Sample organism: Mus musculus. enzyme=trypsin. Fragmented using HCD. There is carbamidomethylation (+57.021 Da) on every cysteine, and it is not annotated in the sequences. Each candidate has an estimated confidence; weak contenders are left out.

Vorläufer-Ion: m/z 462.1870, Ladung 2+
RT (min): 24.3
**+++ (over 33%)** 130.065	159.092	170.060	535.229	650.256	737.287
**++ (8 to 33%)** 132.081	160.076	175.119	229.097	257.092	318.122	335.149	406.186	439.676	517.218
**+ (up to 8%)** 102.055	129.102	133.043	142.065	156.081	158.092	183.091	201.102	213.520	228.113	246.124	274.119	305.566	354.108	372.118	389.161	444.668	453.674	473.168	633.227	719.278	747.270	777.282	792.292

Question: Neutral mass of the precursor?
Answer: In daltons, 922.359, from (m/z − 1.00728) × 2.

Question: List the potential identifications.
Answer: WSDEACR
Assignment confidence: near certain
Lower-ranked matches: n/a

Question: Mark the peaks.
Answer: 175.119 -> y1 | 335.149 -> y2 | 406.186 -> y3 | 535.229 -> y4 | 650.256 -> y5 | 737.287 -> y6 | 274.119 -> b2 | 158.092 -> y1-NH3 | 318.122 -> y2-NH3 | 389.161 -> y3-NH3 | 517.218 -> y4-H2O | 633.227 -> y5-NH3 | 719.278 -> y6-H2O | 246.124 -> a2 | 453.674 -> precursor-NH3++ | 102.055 -> Imm-E | 133.043 -> Imm-C(cam) | 159.092 -> Imm-W

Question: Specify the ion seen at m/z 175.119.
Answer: The signal at m/z 175.119 corresponds to y1, namely the last residue (R), charge 1+.

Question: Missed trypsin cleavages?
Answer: Count: 0.

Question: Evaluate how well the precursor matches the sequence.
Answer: m/z calculated: 462.1874. Resulting error: -0.9 ppm.

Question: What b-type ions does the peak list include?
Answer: b2.